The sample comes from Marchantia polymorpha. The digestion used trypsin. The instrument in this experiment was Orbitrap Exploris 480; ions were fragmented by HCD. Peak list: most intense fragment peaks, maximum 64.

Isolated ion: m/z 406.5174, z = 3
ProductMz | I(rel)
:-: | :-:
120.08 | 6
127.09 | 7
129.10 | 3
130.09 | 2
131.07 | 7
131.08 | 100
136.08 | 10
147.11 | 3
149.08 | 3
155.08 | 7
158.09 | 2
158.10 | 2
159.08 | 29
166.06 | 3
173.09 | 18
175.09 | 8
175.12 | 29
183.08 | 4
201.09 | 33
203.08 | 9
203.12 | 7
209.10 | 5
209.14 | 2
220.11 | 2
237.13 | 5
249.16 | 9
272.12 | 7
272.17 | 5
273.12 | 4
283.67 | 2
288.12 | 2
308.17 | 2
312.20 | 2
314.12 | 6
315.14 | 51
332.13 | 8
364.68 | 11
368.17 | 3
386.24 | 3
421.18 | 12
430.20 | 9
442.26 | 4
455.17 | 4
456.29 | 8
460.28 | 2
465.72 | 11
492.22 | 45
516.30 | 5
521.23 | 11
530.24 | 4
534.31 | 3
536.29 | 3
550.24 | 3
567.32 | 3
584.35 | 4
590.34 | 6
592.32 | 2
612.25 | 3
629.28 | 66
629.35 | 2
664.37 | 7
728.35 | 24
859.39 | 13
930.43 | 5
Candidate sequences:
- SAEAMVHAMDR - 99%
Mods: none
Elemental formula: C48H80N16O17S2
Monoisotopic mass: 1216.5329 Da
Error: -2.1 ppm
Matched intensity: 80%
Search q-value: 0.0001
Organism: Marchantia polymorpha
Neutral mass: 1216.530 Da
Order not fixed by the main ion series: S1-A2, M9-D10
Fragment annotation: 175.12 -> y1, 421.18 -> y3, 492.22 -> y4, 629.28 -> y5, 315.14 -> y5++, 728.35 -> y6, 364.68 -> y6++, 859.39 -> y7, 430.20 -> y7++, 930.43 -> y8, 465.72 -> y8++, 530.24 -> y9++, 159.08 -> b2, 288.12 -> b3, 158.09 -> y1-NH3, 273.12 -> y2-NH3, 612.25 -> y5-NH3, 521.23 -> y9-H2O++, 131.08 -> a2, 173.09 -> int. AE-CO, 175.09 -> int. AM-CO, 183.08 -> int. AE-H2O, 201.09 -> int. AE, 203.08 -> int. AM, 209.10 -> int. HA, 209.14 -> int. VH-CO, 237.13 -> int. VH, 272.12 -> int. AEA, 308.17 -> int. VHA, 314.12 -> int. EAM-H2O, 332.13 -> int. EAM, 368.17 -> int. MVH, 455.17 -> int. HAMD